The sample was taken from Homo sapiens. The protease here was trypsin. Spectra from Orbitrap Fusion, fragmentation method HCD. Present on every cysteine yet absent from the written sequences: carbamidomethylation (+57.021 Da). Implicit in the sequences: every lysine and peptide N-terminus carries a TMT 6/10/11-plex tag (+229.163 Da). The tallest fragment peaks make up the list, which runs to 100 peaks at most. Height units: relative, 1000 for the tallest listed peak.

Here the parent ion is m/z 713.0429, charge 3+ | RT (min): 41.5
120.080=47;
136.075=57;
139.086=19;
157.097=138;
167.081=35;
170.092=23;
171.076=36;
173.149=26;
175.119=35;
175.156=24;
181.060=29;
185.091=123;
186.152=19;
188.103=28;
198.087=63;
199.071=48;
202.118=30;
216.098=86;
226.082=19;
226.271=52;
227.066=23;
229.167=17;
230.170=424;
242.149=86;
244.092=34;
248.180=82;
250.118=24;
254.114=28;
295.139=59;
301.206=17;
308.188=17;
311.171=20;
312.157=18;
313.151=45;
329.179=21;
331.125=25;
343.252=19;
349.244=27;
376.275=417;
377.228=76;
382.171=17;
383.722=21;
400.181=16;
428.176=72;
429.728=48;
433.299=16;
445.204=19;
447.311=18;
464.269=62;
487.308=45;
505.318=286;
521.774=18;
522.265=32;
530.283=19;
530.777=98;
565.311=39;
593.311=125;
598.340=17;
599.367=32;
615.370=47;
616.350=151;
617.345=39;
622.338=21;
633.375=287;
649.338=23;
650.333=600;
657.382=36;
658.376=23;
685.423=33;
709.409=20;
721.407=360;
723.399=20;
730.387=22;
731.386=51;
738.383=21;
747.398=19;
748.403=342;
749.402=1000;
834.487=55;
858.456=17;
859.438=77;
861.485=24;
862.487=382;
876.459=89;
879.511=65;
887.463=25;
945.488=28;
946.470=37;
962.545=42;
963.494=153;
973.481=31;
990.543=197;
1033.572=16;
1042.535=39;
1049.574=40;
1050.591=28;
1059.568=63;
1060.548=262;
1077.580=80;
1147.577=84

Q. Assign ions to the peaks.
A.
ion	m/z
imm F	120.080
int(GV)	157.097
int(SP-H2O)	167.081
int(SP)	185.091
int(QS-CO)	188.103
int(QS-H2O)	198.087
int(QS)	216.098
cleaved tag	230.170
int(LQ)	242.149
int(QD)	244.092
int(QSP-H2O)	295.139
y3-H2O++	308.188
int(LQS-H2O)	311.171
int(QSP)	313.151
int(LQS)	329.179
int(SQD)	331.125
a1	349.244
y1	376.275
int(QSPS)	400.181
int(PSQD)	428.176
y5-H2O++	429.728
b2	464.269
y2-H2O	487.308
y2	505.318
y7-H2O++	521.774
y7-NH3++	522.265
y7++	530.777
b3	593.311
y3-H2O	615.370
y3-NH3	616.350
a4	622.338
y3	633.375
b4	650.333
a5	721.407
y4-H2O	730.387
b5-H2O	731.386
y4	748.403
b5	749.402
a6	834.487
y5-H2O	858.456
y5-NH3	859.438
b6	862.487
y5	876.459
y6-H2O	945.488
y6-NH3	946.470
a7	962.545
y6	963.494
b7	990.543
y7-H2O	1042.535
a8	1049.574
b8-H2O	1059.568
y7	1060.548
b8	1077.580
y8	1147.577

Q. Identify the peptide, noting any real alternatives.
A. FSEGVLQSPSQDQEK, 99%

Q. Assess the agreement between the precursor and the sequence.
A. The error is -1.7 ppm, given a calculated m/z of 713.0441.

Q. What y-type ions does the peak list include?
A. y1, y2, y3, y4, y5, y6, y7 and y8.

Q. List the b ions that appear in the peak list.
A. b2, b3, b4, b5, b6, b7 and b8.